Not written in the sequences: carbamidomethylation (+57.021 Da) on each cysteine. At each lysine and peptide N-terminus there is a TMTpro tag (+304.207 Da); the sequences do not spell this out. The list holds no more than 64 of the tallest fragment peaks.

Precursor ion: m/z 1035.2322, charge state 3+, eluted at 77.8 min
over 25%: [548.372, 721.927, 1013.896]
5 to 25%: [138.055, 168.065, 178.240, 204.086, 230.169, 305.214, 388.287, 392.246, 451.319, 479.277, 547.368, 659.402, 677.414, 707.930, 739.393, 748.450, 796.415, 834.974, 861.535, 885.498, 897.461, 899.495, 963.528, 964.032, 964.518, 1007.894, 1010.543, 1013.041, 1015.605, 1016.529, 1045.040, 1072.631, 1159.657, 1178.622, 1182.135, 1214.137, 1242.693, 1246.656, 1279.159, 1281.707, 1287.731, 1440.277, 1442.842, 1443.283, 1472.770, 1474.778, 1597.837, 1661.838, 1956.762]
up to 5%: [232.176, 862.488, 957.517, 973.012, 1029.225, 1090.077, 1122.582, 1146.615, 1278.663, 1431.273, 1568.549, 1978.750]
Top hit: SSPYGTLKPEEM(+15.99)SGPGLAEPK [near certain]
Modified residues: oxidation on M12; Formula: C119[13C]21H226N26[15N]6O43S; Calculated mass: 3102.6729 Da; Matched intensity: 67%; Bonds covered: 17 of 20; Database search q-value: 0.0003; Organism: Homo sapiens; Measured neutral mass: 3102.675 Da; Residues whose order the peaks leave open: P3-Y4, P9-E10, P15-G16
Peak assignments: 305.214 is whole tag, 392.246 is b1, 451.319 is y1, 479.277 is b2, 548.372 is y2, 659.402 is y3-H2O, 677.414 is y3, 721.927 is b8++, 739.393 is b4, 748.450 is y4, 796.415 is b5, 834.974 is b10++, 861.535 is y5, 897.461 is b6, 899.495 is b11++, 973.012 is b12++, 1010.543 is b7, 1013.896 is parent-CH4SO+++, 1015.605 is y7, 1016.529 is b13++, 1029.225 is parent-H2O+++, 1045.040 is b14++, 1072.631 is y8, 1159.657 is y9, 1178.622 is b17++, 1214.137 is b18++, 1242.693 is y10-CH4SO, 1278.663 is b19++, 1279.159 is b19++ iso1, 1442.842 is b8, 1597.837 is y13-CH4SO, 1661.838 is y13

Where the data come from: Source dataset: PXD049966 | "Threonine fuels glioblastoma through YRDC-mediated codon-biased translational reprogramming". The biological material was derived from Homo sapiens. The sample: strain: GSC456; material: glioblastoma stem cells; health: glioblastoma; fraction: 04. The digest was prepared with trypsin. Instrument used: Orbitrap Fusion Lumos. Fragmentation used: HCD.